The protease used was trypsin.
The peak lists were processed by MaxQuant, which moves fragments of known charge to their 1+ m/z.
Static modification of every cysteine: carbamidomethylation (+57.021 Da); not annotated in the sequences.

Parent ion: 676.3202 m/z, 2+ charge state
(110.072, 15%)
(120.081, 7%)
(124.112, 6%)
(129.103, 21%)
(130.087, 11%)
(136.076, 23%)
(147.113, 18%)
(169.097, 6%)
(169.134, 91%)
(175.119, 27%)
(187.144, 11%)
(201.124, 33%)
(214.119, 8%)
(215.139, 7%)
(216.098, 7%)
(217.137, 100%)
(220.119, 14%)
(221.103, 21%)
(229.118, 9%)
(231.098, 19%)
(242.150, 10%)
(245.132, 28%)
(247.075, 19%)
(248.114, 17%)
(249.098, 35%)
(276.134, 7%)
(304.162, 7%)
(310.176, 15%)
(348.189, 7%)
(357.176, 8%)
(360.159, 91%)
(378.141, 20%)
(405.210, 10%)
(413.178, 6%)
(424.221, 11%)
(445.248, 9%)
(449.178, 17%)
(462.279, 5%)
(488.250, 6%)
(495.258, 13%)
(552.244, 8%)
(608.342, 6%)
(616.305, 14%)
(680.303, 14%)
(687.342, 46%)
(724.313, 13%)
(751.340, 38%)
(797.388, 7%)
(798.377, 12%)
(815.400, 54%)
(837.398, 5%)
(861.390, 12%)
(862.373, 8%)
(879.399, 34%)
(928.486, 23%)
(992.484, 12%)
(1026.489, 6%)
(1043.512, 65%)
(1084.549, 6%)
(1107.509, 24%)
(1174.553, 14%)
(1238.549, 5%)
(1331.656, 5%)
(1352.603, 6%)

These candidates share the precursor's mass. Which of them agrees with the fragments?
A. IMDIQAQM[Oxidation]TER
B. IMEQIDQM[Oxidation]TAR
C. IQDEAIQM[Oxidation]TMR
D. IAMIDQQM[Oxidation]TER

A fits best. Matched b and y ions: 12 for A, 4 for B, 4 for C and 6 for D.

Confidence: 0.99
Marked peaks:
mz,ion
175.119,y1+
217.137,a2+
245.132,b2+
304.162,y2+
357.176,internal DIQ
360.159,b3+
405.210,y3+
488.250,y4-CH4SO+
552.244,y4+
616.305,y5-CH4SO+
680.303,y5+
687.342,y6-CH4SO+
751.340,y6+
815.400,y7-CH4SO+
861.390,y7-H2O+
862.373,y7-NH3+
879.399,y7+
928.486,y8-CH4SO+
992.484,y8+
1043.512,y9-CH4SO+
1107.509,y9+
1174.553,y10-CH4SO+
1238.549,y10+